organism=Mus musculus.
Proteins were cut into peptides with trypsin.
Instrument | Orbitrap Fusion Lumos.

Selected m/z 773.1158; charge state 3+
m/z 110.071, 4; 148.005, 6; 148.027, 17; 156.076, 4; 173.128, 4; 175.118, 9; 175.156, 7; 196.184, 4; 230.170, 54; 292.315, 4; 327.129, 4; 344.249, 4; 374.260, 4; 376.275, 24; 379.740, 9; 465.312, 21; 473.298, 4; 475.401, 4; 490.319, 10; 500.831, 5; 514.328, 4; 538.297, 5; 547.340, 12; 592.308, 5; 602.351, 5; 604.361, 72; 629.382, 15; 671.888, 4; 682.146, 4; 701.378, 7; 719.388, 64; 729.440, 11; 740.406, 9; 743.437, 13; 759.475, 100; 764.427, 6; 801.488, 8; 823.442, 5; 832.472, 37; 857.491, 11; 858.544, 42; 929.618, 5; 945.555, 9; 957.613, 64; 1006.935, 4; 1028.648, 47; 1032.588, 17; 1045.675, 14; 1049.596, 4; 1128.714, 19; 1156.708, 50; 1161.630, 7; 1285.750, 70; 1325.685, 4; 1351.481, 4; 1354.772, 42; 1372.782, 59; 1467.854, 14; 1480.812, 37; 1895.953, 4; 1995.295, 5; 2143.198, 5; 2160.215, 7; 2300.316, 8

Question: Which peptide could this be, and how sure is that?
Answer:
1) [TMT6plex]-GK[TMT6plex]DVVAQESLLDGGNK[TMT6plex]	0.99

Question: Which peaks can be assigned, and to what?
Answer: 759.475 -> b3; 604.361 -> y4; 1285.750 -> b8; 957.613 -> b5; 719.388 -> y5; 1372.782 -> b9; 230.170 -> tag ion; 1156.708 -> b7; 1028.648 -> b6; 858.544 -> b4; 1354.772 -> b9-H2O; 832.472 -> y6; 376.275 -> y1; 1128.714 -> a7; 1032.588 -> y8; 1467.854 -> b10-H2O; 743.437 -> b10++; 547.340 -> y3; 857.491 -> b12++; 490.319 -> y2; 945.555 -> y7; 701.378 -> y5-H2O; 1161.630 -> y9; 929.618 -> a5

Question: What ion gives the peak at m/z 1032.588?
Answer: For m/z 1032.588, the assignment is y8: the last 8 residues (SLLDGGNK), charge 1+.

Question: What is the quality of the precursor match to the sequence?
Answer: Taking 773.1159 as the calculated m/z, the error equals -0.1 ppm.

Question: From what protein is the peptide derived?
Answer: Agrin (Agrn, M0QWP1), residues 78 to 93.